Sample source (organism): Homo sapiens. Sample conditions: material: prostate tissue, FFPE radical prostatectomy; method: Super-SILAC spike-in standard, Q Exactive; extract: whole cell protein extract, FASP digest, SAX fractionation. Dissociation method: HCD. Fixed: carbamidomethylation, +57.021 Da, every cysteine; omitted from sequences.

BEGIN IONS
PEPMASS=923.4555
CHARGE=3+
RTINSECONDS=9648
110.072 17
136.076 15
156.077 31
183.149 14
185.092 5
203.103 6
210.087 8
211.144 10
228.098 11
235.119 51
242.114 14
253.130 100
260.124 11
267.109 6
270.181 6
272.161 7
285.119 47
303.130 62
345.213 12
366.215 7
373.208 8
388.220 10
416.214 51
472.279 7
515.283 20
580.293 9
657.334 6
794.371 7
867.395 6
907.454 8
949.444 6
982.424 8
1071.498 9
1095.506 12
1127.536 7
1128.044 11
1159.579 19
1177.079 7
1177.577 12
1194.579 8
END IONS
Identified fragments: imm(H) at 110.072 | imm(Y) at 136.076 | y1 at 156.077 | int PI-CO at 183.149 | int PI at 211.144 | b2-H2O at 228.098 | y2-H2O at 235.119 | y2 at 253.130 | int GIV at 270.181 | int TGI at 272.161 | b3-H2O at 285.119 | b3 at 303.130 | y3 at 366.215 | a4 at 388.220 | b4 at 416.214 | b5 at 515.283 | y10^2+ at 580.293 | y6 at 657.334 | y8 at 949.444 | y21^2+ at 1127.536 | y21^2+ iso1 at 1128.044 | y10 at 1159.579 | y22^2+ at 1177.079 | y22^2+ iso1 at 1177.577
Candidate peptides: {"(+43.01)-TTGIVLDSGDGVTHNVPIYEGYALPH": "90%"}
Precursor mass error: -0.2 ppm
Intensity explained: 80%
Bonds covered: 9 of 25